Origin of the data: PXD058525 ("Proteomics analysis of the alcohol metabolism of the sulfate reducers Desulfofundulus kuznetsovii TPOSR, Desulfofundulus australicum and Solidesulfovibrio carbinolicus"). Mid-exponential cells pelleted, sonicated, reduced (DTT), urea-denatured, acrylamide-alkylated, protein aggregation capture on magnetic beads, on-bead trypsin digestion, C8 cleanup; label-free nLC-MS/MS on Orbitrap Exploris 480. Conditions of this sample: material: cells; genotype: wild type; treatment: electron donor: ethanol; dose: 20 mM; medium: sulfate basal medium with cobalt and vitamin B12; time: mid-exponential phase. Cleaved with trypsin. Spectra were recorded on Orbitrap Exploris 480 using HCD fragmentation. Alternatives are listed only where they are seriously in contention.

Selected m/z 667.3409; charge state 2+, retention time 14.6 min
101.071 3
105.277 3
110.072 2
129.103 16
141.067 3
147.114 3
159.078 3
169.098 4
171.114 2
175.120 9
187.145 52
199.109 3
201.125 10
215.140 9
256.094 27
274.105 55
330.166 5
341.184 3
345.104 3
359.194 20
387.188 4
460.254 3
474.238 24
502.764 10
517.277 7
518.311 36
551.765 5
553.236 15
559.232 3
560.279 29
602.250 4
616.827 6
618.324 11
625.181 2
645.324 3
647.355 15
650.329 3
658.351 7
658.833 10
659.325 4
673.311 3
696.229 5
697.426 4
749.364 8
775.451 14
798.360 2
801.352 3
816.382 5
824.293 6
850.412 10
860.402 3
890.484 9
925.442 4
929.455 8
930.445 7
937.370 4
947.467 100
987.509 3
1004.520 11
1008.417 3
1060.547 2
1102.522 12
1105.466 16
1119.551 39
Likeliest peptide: TIDNDKEPFVR
Certainty: 0.90
Other contenders: none
Precursor mass error: -0.1 ppm; Backbone bonds with an ion: 8 of 10; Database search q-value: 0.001; Measured neutral mass: 1332.667 Da
Identified fragments: y1 (175.120), a2 (187.145), b2 (215.140), b3 (330.166), internal DND (345.104), y8^2 (502.764), y4 (518.311), y9-17^2 (551.765), y9^2 (560.279), y10^2 (616.827), y5 (647.355), precursor-17^2 (658.833), y6 (775.451), b7-18 (798.360), b7 (816.382), y7 (890.484), y8 (1004.520), y9-17 (1102.522), y9 (1119.551)
Another precursor seems to contribute: ASDIPTMTGNAQK, charge 2, m/z 667.33; its peaks: y1 (147.114), b2 (159.078), b3 (274.105), b4 (387.188), y4 (460.254), y5 (517.277), y6 (618.324), y7 (749.364), y8 (850.412), y9 (947.467), y10 (1060.547)